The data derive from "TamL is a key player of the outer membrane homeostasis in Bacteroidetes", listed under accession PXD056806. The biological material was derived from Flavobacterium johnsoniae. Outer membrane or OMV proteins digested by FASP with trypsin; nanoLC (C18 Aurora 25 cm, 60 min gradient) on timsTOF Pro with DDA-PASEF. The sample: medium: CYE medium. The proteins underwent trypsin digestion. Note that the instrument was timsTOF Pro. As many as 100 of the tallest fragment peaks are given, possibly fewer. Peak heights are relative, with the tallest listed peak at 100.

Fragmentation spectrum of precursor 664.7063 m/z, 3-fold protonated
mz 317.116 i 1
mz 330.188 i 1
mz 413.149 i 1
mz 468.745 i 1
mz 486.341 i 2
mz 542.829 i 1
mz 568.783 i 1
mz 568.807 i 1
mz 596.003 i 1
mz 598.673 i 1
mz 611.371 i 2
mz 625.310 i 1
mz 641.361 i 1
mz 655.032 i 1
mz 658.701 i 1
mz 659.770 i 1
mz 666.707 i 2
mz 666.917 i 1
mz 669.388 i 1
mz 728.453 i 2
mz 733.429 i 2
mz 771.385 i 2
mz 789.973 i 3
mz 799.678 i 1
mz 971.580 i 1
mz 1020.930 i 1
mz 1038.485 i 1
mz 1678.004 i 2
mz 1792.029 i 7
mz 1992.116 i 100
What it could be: {"AEDVIKDHIDKELIVVR": "strong"}
Elemental formula: C88H150N24O28; Error: -4.0 ppm; Explained intensity: 82%; Bond coverage: 7 of 16; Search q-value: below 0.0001; Measured neutral mass: 1991.097 Da
Fragment ions: y4 (486.341), y6 (728.453), y8 (971.580), y9(2+) (542.829), y10(2+) (611.371), y15 (1792.029), b7 (771.385), b10(2+) (568.783), precursor-H2O(3+) (658.701), precursor (1992.116)